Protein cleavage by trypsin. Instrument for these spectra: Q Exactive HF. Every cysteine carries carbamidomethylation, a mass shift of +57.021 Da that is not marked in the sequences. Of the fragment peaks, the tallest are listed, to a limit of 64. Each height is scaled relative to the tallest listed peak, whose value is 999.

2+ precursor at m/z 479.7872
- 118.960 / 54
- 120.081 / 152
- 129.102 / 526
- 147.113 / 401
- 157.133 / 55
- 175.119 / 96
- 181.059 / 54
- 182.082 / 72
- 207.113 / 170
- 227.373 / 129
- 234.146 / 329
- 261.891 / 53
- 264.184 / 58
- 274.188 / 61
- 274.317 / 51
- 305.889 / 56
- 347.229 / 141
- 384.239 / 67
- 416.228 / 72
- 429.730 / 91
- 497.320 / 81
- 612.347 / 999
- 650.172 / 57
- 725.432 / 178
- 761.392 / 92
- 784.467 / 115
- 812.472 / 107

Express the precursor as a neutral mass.
957.560 Da, where the mass equals 2 times (m/z − 1.00728).

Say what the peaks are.
m/z 612.347: b5+
m/z 129.102: y1-H2O+
m/z 147.113: y1+
m/z 234.146: y2+
m/z 725.432: b6+
m/z 347.229: y3+
m/z 784.467: y7-H2O+
m/z 812.472: b7+
m/z 497.320: b4+
m/z 384.239: b3+

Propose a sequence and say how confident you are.
#1 RNLLDLSK (confidence 0.98)

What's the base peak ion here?
The peak at m/z 612.347 comes from b5+, that is, the first 5 residues (RNLLD), charge 1+.

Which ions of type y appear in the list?
y1, y2 and y3.

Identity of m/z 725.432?
The signal at m/z 725.432 is annotated b6+: the first 6 residues (RNLLDL), charge 1+.

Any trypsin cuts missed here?
The number of missed sites is 1: after R1.